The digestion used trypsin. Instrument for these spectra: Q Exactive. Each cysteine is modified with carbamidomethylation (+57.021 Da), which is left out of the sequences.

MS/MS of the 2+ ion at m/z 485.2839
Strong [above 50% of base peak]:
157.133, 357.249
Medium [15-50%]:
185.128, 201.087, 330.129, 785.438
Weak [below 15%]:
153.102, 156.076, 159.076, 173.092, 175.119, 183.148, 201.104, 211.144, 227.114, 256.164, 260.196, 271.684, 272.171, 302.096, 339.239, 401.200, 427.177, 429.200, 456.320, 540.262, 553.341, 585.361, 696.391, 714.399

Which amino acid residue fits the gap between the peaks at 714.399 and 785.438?
The residue mass of alanine (A) is 71.037, which matches the gap of 71.039.

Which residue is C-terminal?
That is lysine (K).

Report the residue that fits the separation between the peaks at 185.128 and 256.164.
The match is alanine (A): gap 71.036, residue mass 71.037.

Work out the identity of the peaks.
260.196 is y2; 357.249 is y3; 456.320 is y4; 585.361 is y5; 714.399 is y6; 785.438 is y7; 185.128 is b2; 256.164 is b3; 339.239 is y3-H2O; 696.391 is y6-H2O; 157.133 is a2; 173.092 is int(AE-CO); 183.148 is int(PL-CO); 201.087 is int(AE); 211.144 is int(PL); 330.129 is int(AEE); 429.200 is int(AEEV)

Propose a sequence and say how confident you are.
ALAEEVPLK 99%

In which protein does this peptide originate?
Probable major facilitator superfamily (MFS) transporter (PA5370, Q9HTJ4), residues 232 to 240.

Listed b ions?
b2 and b3.

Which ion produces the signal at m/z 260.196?
m/z 260.196, ion y2, the last 2 residues (LK), charge 1+.